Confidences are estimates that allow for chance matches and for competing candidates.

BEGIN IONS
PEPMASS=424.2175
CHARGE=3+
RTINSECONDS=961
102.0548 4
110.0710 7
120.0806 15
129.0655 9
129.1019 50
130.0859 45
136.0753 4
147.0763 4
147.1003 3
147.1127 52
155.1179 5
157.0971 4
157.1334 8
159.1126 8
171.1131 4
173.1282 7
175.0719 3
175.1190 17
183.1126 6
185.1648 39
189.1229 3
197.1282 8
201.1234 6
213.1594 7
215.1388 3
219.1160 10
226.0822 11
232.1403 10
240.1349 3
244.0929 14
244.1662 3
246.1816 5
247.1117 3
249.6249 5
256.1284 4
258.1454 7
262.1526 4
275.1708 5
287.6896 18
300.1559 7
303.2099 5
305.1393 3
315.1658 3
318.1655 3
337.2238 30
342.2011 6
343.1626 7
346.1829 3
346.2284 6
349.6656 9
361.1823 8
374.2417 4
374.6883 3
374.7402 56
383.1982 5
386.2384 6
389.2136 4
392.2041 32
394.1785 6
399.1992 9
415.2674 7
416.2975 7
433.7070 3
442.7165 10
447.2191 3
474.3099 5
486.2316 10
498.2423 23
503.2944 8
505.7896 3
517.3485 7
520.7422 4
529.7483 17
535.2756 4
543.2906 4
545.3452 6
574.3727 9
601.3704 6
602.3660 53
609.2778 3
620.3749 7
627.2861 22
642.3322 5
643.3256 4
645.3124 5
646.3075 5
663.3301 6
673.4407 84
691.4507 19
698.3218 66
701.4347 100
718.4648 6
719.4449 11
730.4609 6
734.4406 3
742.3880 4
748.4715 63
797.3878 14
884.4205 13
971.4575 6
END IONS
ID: VLSSSVAEHEGR - near certain
Modifications: none; Molecular formula: C52H87N17O20; Mass error: -0.5 ppm; Bonds covered: 10 of 11; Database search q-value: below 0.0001; Organism: Pisum sativum; Neutral mass: 1269.631 Da; Order taken from the database: V1-L2
Explained peaks: y1+ (175.1190), y2+ (232.1403), y3+ (361.1823), y4+ (498.2423), y4++ (249.6249), y5+ (627.2861), y6+ (698.3218), y6++ (349.6656), y7+ (797.3878), y7++ (399.1992), y8+ (884.4205), y8++ (442.7165), y9+ (971.4575), y9++ (486.2316), y10++ (529.7483), b2+ (213.1594), y5-H2O+ (609.2778), y5-H2O++ (305.1393), y8-H2O++ (433.7070), y10-H2O++ (520.7422), a2+ (185.1648), internal SVA-H2O (240.1349), internal SVA (258.1454), internal VAE (300.1559), imm. E (102.0548), imm. H (110.0710)

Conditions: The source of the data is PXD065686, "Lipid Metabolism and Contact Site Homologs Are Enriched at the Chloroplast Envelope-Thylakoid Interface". Material from Lathyrus oleraceus was analysed. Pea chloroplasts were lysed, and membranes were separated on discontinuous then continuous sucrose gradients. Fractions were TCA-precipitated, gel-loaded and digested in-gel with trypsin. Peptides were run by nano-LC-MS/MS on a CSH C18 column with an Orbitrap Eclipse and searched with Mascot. Sample details: material: chloroplast membrane fraction; extract: sucrose gradient membrane fraction, in-gel tryptic digest. Protein digestion was performed with trypsin. Note that the instrument was Orbitrap Eclipse.